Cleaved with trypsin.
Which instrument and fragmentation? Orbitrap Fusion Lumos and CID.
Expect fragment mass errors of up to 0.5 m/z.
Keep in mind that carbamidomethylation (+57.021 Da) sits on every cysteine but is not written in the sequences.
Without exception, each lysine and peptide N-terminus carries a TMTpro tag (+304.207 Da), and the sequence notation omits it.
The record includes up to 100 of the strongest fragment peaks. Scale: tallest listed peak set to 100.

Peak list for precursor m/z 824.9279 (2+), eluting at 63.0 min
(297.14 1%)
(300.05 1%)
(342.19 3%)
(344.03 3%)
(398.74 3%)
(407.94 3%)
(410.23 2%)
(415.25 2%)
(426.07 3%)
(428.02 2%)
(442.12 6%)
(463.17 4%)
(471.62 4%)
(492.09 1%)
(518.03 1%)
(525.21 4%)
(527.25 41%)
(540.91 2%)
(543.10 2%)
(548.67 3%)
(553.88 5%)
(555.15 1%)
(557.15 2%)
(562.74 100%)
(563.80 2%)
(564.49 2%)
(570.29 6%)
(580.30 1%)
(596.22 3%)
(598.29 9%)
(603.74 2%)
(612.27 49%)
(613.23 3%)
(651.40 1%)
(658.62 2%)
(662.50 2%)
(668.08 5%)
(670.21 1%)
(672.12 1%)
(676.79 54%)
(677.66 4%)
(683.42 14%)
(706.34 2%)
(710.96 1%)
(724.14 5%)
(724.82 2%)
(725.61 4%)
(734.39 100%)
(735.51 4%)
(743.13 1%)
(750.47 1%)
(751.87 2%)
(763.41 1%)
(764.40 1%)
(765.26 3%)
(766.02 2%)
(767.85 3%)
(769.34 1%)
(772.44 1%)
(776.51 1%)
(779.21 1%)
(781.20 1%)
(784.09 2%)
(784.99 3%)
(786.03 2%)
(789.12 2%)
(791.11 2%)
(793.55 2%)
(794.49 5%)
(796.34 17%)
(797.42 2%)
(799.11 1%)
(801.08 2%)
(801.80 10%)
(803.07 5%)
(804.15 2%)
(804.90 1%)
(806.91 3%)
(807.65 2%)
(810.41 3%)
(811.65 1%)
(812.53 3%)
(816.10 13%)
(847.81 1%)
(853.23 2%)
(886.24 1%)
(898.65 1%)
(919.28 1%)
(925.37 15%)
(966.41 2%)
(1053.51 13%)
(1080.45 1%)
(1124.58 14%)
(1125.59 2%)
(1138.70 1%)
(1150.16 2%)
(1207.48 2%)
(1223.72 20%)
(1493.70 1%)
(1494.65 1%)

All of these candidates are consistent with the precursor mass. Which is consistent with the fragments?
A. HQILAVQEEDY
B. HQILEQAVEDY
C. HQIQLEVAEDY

Answer: B

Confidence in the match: 99%
Fragment matches: 562.74 b7 2+, 734.39 b10 2+, 676.79 b9 2+, 612.27 b8 2+, 527.25 b6 2+, 1223.72 b8, 796.34 b4, 925.37 b5, 683.42 b3, 1124.58 b7, 1053.51 b6, 816.10 parent-H2O 2+, 442.12 b1, 570.29 b2, 724.14 y6, 525.21 y4, 596.22 y5, 426.07 y3, 407.94 y3-H2O, 966.41 y8, 853.23 y7, 797.42 b4 isotope, 1125.59 b7 isotope